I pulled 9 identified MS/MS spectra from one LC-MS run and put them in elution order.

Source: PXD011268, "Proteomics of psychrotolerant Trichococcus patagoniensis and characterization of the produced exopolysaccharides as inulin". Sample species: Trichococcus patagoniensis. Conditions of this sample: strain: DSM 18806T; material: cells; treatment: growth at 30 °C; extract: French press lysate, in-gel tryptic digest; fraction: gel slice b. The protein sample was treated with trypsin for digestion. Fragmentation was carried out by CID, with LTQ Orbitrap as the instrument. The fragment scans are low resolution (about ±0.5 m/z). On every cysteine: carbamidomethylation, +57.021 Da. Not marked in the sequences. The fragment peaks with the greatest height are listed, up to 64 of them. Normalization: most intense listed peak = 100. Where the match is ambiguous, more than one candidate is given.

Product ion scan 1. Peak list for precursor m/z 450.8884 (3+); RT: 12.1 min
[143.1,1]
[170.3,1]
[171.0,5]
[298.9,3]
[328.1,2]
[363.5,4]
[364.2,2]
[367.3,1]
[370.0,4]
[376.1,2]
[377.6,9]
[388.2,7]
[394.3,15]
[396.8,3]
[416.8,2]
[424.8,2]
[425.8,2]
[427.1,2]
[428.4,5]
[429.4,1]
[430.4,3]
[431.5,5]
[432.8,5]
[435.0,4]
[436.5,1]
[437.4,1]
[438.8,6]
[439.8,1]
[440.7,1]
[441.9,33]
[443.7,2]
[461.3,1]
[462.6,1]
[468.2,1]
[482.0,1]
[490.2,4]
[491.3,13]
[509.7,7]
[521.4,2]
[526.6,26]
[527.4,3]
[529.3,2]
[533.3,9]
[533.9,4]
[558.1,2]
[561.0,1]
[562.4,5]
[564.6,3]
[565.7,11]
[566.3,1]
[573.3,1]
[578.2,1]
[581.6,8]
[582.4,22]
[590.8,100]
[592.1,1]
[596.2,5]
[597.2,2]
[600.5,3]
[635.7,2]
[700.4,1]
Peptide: AVQAGTSHYMGTK - fairly confident
Modified residues: none | Calculated monoisotopic mass: 1349.6398 Da | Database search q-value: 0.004 | Species: Trichococcus patagoniensis | Precursor neutral mass: 1349.643 Da
Ions assigned:
y9++ 491.3
y10++ 526.6
y11++ 590.8
y11+++ 394.3
b2 171.0

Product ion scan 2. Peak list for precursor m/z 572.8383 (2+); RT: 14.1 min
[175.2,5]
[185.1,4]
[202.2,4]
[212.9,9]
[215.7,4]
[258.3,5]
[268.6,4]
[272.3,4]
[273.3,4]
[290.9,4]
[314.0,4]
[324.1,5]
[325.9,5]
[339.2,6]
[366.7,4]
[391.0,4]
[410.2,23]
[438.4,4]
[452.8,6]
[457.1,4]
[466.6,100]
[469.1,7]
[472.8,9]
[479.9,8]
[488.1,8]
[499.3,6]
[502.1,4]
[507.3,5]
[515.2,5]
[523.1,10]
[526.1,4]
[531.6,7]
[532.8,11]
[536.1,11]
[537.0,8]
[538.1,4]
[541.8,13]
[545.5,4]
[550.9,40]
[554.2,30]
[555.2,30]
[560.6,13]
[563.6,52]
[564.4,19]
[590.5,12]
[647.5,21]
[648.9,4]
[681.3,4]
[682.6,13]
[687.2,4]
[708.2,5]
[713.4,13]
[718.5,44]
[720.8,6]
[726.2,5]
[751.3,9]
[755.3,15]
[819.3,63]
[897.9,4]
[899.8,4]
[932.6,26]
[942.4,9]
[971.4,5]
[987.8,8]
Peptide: VLITAGGTKER - confident
Modified residues: none | Calculated monoisotopic mass: 1143.6612 Da | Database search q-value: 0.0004 | Species: Trichococcus patagoniensis | Precursor neutral mass: 1143.662 Da
Ions assigned:
y1 175.2
y6 647.5
y7 718.5
y8 819.3
y9 932.6
y9++ 466.6
b2 212.9
b6 555.2
b8 713.4
y4-H2O 515.2
a2 185.1
y8++ or b4-NH3 410.2
prec-H2O++ 563.6

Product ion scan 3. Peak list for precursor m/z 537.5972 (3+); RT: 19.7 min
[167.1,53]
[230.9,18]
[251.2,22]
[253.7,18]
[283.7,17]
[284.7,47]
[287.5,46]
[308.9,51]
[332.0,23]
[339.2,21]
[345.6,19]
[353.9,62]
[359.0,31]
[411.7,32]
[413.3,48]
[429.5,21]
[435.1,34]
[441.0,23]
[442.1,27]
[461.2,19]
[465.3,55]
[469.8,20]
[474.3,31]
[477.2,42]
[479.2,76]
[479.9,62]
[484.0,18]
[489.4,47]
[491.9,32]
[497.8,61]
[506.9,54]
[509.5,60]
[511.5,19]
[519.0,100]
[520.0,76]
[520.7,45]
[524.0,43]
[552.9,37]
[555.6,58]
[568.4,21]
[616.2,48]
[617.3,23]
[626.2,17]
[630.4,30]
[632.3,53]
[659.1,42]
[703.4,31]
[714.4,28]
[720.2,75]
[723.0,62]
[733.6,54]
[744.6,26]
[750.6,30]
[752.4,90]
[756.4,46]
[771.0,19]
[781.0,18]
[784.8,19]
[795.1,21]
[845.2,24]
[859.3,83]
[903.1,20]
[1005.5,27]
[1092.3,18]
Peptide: FM[Oxidation]DKLTGVSDPEQK - fairly confident
Modified residues: oxidation on M2 | Calculated monoisotopic mass: 1609.7658 Da | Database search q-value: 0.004 | Species: Trichococcus patagoniensis | Precursor neutral mass: 1609.770 Da
Ions assigned:
y4++ 251.2
y5 616.2
y6 703.4
y8 859.3
y12++ 659.1
b6 752.4
b10++ 555.6
y5 isotope 617.3

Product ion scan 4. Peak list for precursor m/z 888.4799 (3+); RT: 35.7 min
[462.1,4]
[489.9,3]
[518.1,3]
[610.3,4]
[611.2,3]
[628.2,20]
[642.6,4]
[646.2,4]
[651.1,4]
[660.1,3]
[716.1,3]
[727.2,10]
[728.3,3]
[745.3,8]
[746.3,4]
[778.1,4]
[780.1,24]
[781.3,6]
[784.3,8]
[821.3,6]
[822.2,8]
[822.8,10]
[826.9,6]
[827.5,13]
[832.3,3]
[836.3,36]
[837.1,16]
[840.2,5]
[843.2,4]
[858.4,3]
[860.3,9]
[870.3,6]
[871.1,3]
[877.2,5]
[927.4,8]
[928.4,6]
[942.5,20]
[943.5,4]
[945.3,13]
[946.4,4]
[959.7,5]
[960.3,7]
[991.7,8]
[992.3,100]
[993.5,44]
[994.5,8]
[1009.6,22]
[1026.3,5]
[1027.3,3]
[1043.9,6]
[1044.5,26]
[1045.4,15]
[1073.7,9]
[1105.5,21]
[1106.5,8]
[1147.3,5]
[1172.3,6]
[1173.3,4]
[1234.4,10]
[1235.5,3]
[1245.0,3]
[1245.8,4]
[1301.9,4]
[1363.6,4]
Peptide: ALEGFKVSIVKEQELPDGNFSTVR - confident
Modified residues: none | Calculated monoisotopic mass: 2662.3966 Da | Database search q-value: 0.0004 | Species: Trichococcus patagoniensis | Precursor neutral mass: 2662.418 Da
Ions assigned:
y4 462.1
y9 992.3
y10 1105.5
y11 1234.4
y15++ 860.3
y18++ 1009.6
y19++ 1073.7
y21+++ 784.3
b5 518.1
b6 646.2
b7 745.3
b8 832.3
b10 1044.5
b14++ 780.1
b15++ 836.3
b17++ 942.5
b23++ 1245.0
b6-H2O 628.2
b7-H2O 727.2
b9-H2O 927.4
b15-H2O++ 827.5
y9 isotope 993.5
b10 isotope 1045.4
y10 isotope 1106.5
y11 isotope 1235.5

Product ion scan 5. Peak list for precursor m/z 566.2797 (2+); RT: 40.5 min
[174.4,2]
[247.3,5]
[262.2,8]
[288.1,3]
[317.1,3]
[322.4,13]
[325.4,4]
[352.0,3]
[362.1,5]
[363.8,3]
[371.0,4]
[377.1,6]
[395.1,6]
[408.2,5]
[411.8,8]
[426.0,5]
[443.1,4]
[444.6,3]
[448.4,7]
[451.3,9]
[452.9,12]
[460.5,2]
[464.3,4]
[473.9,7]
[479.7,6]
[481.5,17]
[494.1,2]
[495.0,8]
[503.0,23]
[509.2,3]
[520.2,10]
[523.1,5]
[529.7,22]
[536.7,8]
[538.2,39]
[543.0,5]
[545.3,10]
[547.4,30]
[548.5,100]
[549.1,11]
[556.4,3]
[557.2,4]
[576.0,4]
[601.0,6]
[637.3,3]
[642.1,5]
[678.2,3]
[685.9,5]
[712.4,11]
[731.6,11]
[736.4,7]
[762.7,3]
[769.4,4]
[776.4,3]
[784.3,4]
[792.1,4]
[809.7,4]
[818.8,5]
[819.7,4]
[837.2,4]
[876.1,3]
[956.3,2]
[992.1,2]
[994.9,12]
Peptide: EAFFVTDFR - fairly confident
Modified residues: none | Calculated monoisotopic mass: 1130.5397 Da | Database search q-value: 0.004 | Species: Trichococcus patagoniensis | Precursor neutral mass: 1130.545 Da
Ions assigned:
y2 322.4
y4 538.2
y5 637.3
y6 784.3
y4-H2O 520.2

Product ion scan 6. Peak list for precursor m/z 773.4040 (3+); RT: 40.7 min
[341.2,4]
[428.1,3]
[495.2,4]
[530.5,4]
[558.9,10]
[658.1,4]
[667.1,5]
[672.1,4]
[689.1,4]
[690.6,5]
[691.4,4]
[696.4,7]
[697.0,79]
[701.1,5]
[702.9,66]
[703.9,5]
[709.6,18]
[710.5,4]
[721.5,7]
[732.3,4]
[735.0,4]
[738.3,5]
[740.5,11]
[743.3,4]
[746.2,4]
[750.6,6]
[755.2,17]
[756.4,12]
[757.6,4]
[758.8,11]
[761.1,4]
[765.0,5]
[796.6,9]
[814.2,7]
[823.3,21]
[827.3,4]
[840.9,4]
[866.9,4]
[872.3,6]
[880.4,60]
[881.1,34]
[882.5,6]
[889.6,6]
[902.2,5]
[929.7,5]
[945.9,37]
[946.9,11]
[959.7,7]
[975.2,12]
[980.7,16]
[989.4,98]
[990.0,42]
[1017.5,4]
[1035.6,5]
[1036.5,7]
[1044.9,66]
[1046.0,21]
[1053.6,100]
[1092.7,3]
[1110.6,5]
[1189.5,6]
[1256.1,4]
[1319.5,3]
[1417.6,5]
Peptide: VLQSMDQVVENANALTAQMKK - fairly confident
Modified residues: none | Calculated monoisotopic mass: 2317.1770 Da | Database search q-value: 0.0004 | Species: Trichococcus patagoniensis | Precursor neutral mass: 2317.190 Da
Ions assigned:
y13++ 709.6
y14++ 758.8
y15++ 823.3
y16++ 880.4
y17++ 945.9
y18++ 989.4
y19++ 1053.6
y19+++ 702.9
y20+++ 740.5
b3 341.2
b4 428.1
y18-H2O++ 980.7

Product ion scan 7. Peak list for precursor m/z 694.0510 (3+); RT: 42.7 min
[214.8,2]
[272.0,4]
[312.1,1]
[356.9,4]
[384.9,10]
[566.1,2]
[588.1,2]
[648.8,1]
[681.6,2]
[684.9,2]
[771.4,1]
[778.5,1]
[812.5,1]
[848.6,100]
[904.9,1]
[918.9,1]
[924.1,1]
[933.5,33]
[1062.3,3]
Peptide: DVGIPATISELGVKAEDIPR - fairly confident
Modified residues: none | Calculated monoisotopic mass: 2079.1212 Da | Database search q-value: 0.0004 | Species: Trichococcus patagoniensis | Precursor neutral mass: 2079.131 Da
Ions assigned:
y18++ 933.5
a4 356.9
y3 or b4 384.9
y16++ or b17++ 848.6

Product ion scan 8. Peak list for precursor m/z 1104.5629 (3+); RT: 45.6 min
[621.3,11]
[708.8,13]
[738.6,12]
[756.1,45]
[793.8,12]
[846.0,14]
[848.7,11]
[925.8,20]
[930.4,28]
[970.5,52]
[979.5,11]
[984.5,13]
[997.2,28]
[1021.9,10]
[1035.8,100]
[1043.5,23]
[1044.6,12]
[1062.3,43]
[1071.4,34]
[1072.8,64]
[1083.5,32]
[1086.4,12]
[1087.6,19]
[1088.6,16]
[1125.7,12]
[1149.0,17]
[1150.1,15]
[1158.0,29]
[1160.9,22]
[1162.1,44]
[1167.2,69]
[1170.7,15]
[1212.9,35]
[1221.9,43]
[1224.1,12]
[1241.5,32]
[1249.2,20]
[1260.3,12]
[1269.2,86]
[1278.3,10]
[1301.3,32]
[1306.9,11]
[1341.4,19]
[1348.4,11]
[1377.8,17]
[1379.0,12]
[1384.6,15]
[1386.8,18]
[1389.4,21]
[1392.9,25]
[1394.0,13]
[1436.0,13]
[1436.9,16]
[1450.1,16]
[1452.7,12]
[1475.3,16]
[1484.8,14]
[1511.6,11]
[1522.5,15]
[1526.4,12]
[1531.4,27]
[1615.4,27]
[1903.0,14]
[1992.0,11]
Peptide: VLINSPSSQAGIGDLYNNNIASLTLGCGSYGR - fairly confident
Modified residues: only the fixed ones | Calculated monoisotopic mass: 3310.6252 Da | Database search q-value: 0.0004 | Species: Trichococcus patagoniensis | Precursor neutral mass: 3310.667 Da
Ions assigned:
y7 756.1
y10 1083.5
y12 1241.5
y12++ 621.3
y16++ 848.7
y17++ 930.4
y20++ 1072.8
y22++ 1158.0
y25++ 1301.3
y27++ 1392.9
y28++ 1436.9
b15 1452.7
b20++ 1035.8
b21++ 1071.4
b24++ 1221.9
b26++ 1306.9
y22-H2O++ 1149.0
b21-H2O++ 1062.3
b24-H2O++ 1212.9
b29-H2O++ 1450.1
y9 or b19-H2O++ 970.5
b19++ or b10-H2O 979.5

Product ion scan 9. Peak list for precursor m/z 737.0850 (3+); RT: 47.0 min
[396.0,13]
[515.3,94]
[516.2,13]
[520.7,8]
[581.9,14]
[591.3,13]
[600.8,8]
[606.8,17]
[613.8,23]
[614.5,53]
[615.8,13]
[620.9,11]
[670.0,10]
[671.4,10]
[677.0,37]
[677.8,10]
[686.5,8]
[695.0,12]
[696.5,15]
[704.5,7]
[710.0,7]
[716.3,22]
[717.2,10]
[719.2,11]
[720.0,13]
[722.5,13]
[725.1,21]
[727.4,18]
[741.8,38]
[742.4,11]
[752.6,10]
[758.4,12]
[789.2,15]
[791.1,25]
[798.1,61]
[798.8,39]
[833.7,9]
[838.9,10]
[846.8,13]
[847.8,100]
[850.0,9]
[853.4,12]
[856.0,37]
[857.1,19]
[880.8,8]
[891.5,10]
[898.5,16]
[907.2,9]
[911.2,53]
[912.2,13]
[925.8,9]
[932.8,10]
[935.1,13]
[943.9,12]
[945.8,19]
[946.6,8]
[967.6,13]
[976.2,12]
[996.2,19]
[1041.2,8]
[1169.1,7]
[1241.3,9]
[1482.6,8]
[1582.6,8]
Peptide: KLAEEILGDAEAIELVPVTAK - fairly confident
Modified residues: none | Calculated monoisotopic mass: 2208.2253 Da | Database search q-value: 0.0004 | Species: Trichococcus patagoniensis | Precursor neutral mass: 2208.233 Da
Ions assigned:
y5 515.3
y6 614.5
y7 727.4
y20++ 1041.2
b13++ 677.0
b14 1482.6
b14++ 741.8
b15++ 798.1
b16++ 847.8
b18++ 945.8
b16-H2O++ 838.9
b12++ or y12++ 620.9
y5 isotope 516.2